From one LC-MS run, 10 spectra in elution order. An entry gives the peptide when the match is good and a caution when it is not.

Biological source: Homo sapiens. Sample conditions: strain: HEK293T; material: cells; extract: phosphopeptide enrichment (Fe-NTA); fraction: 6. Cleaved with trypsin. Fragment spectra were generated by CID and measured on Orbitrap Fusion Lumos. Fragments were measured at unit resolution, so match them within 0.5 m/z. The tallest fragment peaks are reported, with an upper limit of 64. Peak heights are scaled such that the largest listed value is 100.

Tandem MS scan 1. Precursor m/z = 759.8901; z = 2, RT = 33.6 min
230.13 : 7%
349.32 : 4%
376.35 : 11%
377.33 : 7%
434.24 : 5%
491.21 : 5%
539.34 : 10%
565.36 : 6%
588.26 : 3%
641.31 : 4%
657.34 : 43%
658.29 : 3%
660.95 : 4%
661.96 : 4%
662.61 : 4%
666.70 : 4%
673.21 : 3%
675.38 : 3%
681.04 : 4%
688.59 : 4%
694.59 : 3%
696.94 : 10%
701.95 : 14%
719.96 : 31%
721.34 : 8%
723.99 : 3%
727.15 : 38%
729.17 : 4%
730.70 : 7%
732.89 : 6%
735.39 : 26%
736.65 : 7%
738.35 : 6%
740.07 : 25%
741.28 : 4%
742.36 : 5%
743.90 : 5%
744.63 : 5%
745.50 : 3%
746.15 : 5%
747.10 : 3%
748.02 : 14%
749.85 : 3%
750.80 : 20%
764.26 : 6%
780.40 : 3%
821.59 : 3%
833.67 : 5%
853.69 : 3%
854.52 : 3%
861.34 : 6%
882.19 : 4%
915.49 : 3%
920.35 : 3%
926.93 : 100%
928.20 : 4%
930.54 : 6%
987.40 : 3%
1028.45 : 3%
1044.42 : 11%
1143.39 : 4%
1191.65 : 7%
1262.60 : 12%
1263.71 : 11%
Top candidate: [TMT6plex]-FGGPS[Phospho]PQYK[TMT6plex] - secure, 99%
Matched intensity: 22%
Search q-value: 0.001
From protein: Ubiquitin carboxyl-terminal hydrolase 54 (USP54, Q70EL1)
Identified fragments:
349.32: a1
376.35: y1
434.24: b2
491.21: b3
539.34: y2
588.26: b4
657.34: b5-H3PO4
658.29: b5-H3PO4 iso1
750.80: parent-H2O++
833.67: y5-H3PO4
930.54: y6-H3PO4
1028.45: y6
1044.42: y8-H3PO4

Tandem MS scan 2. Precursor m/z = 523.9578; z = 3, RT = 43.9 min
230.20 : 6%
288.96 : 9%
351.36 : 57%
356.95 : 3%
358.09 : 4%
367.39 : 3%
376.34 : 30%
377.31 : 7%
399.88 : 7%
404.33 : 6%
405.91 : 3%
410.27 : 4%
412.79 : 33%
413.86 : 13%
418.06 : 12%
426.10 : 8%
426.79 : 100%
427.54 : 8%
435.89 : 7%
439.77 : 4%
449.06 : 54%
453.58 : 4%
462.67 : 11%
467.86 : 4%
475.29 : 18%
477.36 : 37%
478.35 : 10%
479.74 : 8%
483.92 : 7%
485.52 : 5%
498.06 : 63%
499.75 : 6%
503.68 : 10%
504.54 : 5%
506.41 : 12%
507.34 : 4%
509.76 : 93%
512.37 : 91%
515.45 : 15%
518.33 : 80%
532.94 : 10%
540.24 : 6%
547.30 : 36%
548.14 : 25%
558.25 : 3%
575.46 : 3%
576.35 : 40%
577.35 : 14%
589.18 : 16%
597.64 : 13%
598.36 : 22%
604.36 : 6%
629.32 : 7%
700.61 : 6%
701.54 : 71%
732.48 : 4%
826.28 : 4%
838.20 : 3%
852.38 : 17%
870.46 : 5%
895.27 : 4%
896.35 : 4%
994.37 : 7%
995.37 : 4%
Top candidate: [TMT6plex]-SGSS[Phospho]PLGVVTK[TMT6plex] - favoured, 80% or [TMT6plex]-SGS[Phospho]SPLGVVTK[TMT6plex] - outside chance, 15% or [TMT6plex]-S[Phospho]GSSPLGVVTK[TMT6plex] - outside chance, 5%
Positional isomers that this scan does not fully resolve.
From protein: Zinc finger protein 516 (ZNF516, Q92618)
Identified fragments (first sequence):
288.96: y3++
376.34: y1
377.31: y1 iso1
449.06: b8-H3PO4++
477.36: y2
478.35: y2 iso1
498.06: b8++
506.41: y8-H3PO4++
518.33: parent-H2O+++
547.30: b9++
576.35: y3
577.35: y3 iso1
597.64: b10++
732.48: y5
994.37: b8
995.37: b8 iso1

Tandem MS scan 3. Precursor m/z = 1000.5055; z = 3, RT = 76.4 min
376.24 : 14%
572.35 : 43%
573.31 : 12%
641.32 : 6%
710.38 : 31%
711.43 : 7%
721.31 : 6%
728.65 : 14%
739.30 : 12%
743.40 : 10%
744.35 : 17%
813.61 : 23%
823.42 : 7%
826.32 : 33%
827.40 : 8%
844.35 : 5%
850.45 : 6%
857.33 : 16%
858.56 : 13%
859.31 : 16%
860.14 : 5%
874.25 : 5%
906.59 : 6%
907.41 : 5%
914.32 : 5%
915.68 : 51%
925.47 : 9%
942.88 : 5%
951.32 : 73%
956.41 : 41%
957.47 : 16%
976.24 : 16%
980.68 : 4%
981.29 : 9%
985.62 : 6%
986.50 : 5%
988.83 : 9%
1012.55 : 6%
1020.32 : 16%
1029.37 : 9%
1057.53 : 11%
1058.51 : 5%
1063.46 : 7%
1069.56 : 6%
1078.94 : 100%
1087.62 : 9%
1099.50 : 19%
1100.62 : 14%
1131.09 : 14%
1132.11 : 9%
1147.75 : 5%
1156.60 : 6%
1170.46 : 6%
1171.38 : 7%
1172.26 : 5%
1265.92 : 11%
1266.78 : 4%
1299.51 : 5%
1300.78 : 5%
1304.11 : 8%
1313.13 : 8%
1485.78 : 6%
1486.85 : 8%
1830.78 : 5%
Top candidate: [TMT6plex]-TDQGILVTNQDAC[Carbamidomethyl]ALASSVSS[Phospho]PVK[TMT6plex] - secure, 99%
Matched intensity: 67%
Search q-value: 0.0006
From protein: MAX gene-associated protein (MGA, Q8IWI9)
Identified fragments:
376.24: y1
572.35: y3
573.31: y3 iso1
641.32: y4-H3PO4
721.31: y4-H2O
739.30: y4
743.40: b12++
744.35: b5
823.42: b13++
826.32: y5
857.33: b6
859.31: b14++
915.68: b15++
925.47: y6
951.32: b16++
956.41: b7
957.47: b7 iso1
985.62: b17-H2O++
1012.55: y7
1057.53: b8
1058.51: b8 iso1
1078.94: b19-H2O++
1087.62: b19++
1099.50: y8
1100.62: y8 iso1
1131.09: b20++
1170.46: y9
1299.51: b10
1304.11: b23-H2O++ or b23-NH3++
1485.78: b12

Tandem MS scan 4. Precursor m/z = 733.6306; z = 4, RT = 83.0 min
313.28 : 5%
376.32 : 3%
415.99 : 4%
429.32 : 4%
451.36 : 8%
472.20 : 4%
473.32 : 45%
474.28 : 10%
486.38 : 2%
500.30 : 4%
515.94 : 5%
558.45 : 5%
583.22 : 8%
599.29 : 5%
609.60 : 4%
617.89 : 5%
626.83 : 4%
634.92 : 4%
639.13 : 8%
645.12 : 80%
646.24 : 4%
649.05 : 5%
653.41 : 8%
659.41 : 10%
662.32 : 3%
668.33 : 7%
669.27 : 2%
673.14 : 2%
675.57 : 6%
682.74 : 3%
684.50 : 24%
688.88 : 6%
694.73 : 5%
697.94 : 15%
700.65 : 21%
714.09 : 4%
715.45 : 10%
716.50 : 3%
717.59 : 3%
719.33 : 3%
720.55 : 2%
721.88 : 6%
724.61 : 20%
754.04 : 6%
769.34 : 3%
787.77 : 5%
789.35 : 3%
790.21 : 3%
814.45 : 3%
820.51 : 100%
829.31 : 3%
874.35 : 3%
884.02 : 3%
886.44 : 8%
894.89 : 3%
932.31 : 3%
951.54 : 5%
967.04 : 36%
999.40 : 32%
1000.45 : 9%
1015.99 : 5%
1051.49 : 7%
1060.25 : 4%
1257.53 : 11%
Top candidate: [TMT6plex]-STS[Phospho]PFGIPEEASEM[Oxidation]LEAK[TMT6plex]PK[TMT6plex] - favoured, 80% or [TMT6plex]-ST[Phospho]SPFGIPEEASEM[Oxidation]LEAK[TMT6plex]PK[TMT6plex] - outside chance, 10% or [TMT6plex]-S[Phospho]TSPFGIPEEASEM[Oxidation]LEAK[TMT6plex]PK[TMT6plex] - outside chance, 5%
Positional isomers that this scan does not fully resolve.
From protein: G-protein coupled receptor-associated sorting protein 2 (GPRASP2, Q96D09)
Identified fragments (first sequence):
376.32: y1
473.32: y2
474.28: y2 iso1
645.12: y13+++
829.31: b5
886.44: b6
894.89: b14++
951.54: b15++
967.04: y13++ or b16-H3PO4++
999.40: b7
1000.45: b7 iso1
1015.99: b16++
1257.53: y18++

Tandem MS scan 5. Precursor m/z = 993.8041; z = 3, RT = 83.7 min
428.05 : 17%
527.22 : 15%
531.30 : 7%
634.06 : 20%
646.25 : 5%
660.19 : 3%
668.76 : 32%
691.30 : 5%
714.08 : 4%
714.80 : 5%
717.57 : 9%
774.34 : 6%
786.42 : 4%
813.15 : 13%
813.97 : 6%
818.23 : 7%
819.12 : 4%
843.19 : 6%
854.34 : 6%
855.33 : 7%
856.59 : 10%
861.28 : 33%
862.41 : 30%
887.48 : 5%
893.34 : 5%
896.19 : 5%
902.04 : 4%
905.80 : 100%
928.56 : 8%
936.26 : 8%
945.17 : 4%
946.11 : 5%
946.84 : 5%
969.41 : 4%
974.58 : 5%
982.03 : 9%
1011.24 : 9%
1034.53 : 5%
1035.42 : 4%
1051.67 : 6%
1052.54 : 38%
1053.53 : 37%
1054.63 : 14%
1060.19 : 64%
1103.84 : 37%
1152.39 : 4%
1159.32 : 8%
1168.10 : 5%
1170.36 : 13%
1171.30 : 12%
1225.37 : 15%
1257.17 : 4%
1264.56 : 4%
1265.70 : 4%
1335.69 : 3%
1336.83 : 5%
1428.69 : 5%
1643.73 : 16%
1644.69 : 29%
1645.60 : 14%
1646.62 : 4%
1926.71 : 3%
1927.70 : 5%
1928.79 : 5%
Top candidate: [Acetyl]-MEDLDQSPLVSSSDS[Phospho]PPRPQPAFK[TMT6plex] - secure, 98%
Matched intensity: 49%
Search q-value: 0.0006
From protein: Reticulon-4 (RTN4, Q9NQC3)
Identified fragments:
531.30: b4
634.06: y9++
646.25: b5
668.76: y10-H3PO4++ or y16-H2O+++
691.30: y4
717.57: y10++
774.34: b6
813.15: y13-H3PO4++
861.28: b7
893.34: y22+++
905.80: b16++ or y14++
936.26: y23+++
1011.24: y17-H3PO4++ or y16++
1060.19: y17++
1103.84: y18++
1170.36: b10
1225.37: y20++
1335.69: y10-H3PO4

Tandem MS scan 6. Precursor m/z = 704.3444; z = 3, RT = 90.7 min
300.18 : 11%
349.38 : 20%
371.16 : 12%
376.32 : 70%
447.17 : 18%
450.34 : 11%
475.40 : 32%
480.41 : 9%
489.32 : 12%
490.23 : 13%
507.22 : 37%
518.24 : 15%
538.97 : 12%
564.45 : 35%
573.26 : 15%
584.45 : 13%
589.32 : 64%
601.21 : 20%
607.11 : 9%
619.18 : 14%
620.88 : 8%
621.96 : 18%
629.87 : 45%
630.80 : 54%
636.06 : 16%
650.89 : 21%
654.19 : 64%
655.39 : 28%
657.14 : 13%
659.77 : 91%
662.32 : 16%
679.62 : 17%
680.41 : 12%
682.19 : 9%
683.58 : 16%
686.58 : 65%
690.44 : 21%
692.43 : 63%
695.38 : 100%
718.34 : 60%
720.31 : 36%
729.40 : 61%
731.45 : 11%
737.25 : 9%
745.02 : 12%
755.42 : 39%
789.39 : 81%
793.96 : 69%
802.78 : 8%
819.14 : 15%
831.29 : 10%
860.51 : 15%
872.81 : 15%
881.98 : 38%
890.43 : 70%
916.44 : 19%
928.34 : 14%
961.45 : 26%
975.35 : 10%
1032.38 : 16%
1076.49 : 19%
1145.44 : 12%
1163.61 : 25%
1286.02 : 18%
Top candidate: [TMT6plex]-QLLFEDTS[Phospho]LTFGTSSR - favoured, 80% or [TMT6plex]-QLLFEDT[Phospho]SLTFGTSSR - outside chance, 10%
Positional isomers that this scan does not fully resolve.
From protein: PH-interacting protein (PHIP, Q8WWQ0)
Identified fragments (first sequence):
349.38: y3
450.34: y4
489.32: y5-H2O
490.23: y5-NH3
507.22: y5
518.24: y9++
573.26: b8-H3PO4++
584.45: b3
629.87: b9-H3PO4++
654.19: y6
720.31: b10-H2O++
729.40: b10++
731.45: b4
737.25: y7-H2O
755.42: y7
793.96: b11-H2O++
802.78: b11++
831.29: b12++
860.51: b5
881.98: b13++
916.44: b14-H2O++
975.35: b6
1076.49: b7

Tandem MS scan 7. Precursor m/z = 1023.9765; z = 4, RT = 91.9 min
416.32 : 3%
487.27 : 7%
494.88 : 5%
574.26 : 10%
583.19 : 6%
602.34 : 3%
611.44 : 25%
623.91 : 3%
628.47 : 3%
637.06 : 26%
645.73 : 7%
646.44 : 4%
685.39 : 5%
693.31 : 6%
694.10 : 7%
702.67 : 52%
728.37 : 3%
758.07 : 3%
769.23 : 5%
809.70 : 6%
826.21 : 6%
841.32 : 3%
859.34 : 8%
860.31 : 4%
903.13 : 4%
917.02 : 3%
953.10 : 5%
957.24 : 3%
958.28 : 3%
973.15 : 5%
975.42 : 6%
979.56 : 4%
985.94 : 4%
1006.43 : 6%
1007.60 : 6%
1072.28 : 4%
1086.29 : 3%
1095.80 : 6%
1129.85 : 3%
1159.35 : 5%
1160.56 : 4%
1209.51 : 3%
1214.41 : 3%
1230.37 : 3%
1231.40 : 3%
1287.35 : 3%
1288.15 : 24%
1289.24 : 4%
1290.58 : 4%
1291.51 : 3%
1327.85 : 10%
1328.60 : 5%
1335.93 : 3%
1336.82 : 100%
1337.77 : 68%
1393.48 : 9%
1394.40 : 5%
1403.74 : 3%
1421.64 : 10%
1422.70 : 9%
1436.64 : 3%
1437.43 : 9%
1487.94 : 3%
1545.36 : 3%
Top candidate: [TMT6plex]-SAVSPSTFNTSIPTNAVSVVSSVDSAQASDMGGES[Phospho]PGSR - probable, 95% or [TMT6plex]-SAVSPSTFNTSIPTNAVSVVSSVDSAQASDMGGESPGS[Phospho]R - outside chance, 5%
Positional isomers that this scan does not fully resolve.
Matched intensity: 46%
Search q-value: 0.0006
From protein: Lipopolysaccharide-responsive and beige-like anchor protein (LRBA, P50851)
Identified fragments (first sequence):
487.27: b3
574.26: b4
583.19: y5
611.44: b10++
728.37: y8-H3PO4
769.23: y7
826.21: y8
859.34: b7
957.24: y9
1006.43: b8
1072.28: y10
1159.35: y11
1230.37: y12
1288.15: y26++
1290.58: b11-H2O
1327.85: y27-H2O++ or y27-NH3++
1336.82: y27++
1393.48: y28++
1403.74: b12-H2O
1421.64: b12
1422.70: b12 iso1
1436.64: y29++

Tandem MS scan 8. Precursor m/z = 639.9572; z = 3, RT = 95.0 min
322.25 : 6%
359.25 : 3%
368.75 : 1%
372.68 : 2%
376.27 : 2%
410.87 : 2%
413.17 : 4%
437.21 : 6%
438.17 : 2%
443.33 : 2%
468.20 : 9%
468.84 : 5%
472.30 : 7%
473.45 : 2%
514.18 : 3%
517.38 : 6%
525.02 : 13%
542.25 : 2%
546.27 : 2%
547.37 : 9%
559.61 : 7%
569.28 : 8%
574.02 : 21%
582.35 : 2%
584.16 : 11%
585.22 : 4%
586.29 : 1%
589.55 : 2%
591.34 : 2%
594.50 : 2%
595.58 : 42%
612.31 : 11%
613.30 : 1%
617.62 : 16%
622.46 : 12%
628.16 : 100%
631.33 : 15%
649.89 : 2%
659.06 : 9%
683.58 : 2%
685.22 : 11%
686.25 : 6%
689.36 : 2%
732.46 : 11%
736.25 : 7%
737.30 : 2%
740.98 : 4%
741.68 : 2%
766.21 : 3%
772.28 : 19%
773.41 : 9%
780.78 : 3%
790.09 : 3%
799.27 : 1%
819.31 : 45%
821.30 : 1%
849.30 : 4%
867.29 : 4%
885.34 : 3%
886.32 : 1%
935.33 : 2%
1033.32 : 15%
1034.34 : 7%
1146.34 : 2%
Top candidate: [TMT6plex]-YLGGS[Phospho]MDLSTFDFR - probable, 90%
Matched intensity: 34%
From protein: Methyl-CpG-binding domain protein 3 (MBD3, O95983)
Identified fragments:
322.25: y2
437.21: y3
438.17: y3 iso1
468.20: b7-H3PO4++
517.38: b7++
525.02: b8-H3PO4++
574.02: b8++
584.16: y4
585.22: y4 iso1
617.62: b9++
685.22: y5
686.25: y5 iso1
732.46: b11-H2O++
772.28: y6
773.41: y6 iso1
885.34: y7
886.32: y7 iso1
935.33: b7-H3PO4
1033.32: b7
1034.34: b7 iso1

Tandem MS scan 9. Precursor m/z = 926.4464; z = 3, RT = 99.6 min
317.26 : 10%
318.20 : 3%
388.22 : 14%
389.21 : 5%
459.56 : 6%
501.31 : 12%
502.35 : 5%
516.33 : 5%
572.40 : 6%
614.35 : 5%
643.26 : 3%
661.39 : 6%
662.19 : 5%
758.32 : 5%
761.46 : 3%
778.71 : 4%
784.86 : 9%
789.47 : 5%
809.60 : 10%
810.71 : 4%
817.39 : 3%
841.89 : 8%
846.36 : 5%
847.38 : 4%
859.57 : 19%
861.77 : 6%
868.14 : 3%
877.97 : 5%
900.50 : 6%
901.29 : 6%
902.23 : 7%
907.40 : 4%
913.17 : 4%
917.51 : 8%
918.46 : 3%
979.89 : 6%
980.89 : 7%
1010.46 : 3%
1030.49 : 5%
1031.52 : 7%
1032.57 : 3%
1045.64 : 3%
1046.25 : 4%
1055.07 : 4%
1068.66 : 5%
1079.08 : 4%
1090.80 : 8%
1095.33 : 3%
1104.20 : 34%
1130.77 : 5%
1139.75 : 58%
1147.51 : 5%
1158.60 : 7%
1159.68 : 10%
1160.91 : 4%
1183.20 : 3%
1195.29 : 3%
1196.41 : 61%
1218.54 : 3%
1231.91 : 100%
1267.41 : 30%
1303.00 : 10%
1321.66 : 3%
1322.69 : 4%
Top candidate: [TMT6plex]-LSAITMALQYGSES[Phospho]EEDAALAAAR - uncertain, 60% or [TMT6plex]-LSAITMALQYGS[Phospho]ESEEDAALAAAR - outside chance, 25%
Positional isomers that this scan does not fully resolve.
From protein: Protein polybromo-1 (PBRM1, Q86U86)
Identified fragments (first sequence):
317.26: y3
388.22: y4
389.21: y4 iso1
501.31: y5 or b3
572.40: y6
614.35: b4
758.32: y8
761.46: y15-H3PO4++
917.51: b7
918.46: b7 iso1
1010.46: b16++
1158.60: b9
1321.66: b10

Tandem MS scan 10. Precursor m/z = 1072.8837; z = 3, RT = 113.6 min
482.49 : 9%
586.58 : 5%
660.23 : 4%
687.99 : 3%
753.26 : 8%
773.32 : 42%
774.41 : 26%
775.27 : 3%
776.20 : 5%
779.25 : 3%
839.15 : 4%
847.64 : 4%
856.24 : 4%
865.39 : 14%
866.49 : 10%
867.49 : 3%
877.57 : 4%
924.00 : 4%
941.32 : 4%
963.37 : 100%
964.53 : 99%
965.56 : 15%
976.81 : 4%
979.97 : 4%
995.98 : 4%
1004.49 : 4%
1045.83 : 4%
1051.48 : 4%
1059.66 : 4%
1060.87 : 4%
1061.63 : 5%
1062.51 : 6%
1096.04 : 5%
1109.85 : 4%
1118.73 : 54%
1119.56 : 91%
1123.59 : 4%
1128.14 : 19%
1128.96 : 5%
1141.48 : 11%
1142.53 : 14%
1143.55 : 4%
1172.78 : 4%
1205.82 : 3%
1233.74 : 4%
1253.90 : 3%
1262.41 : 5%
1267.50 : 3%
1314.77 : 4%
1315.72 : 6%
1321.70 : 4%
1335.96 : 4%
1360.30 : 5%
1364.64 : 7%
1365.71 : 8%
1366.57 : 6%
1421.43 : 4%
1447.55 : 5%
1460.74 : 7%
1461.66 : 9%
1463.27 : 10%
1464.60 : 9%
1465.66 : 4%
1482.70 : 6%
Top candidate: [TMT6plex]-SDVEIPATVTAFSFEDDTVPLS[Phospho]PLK[TMT6plex] - probable, 90%
Matched intensity: 36%
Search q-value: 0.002
From protein: Gamma-adducin (ADD3, Q9UEY8)
Identified fragments:
660.23: b4
753.26: y4
773.32: b5
865.39: y6-H3PO4
941.32: b7
963.37: y6
1062.51: y7
1118.73: b19-H2O++
1123.59: b9-H2O
1141.48: b9
1315.72: b23-H3PO4++
1364.64: b23++
1460.74: b12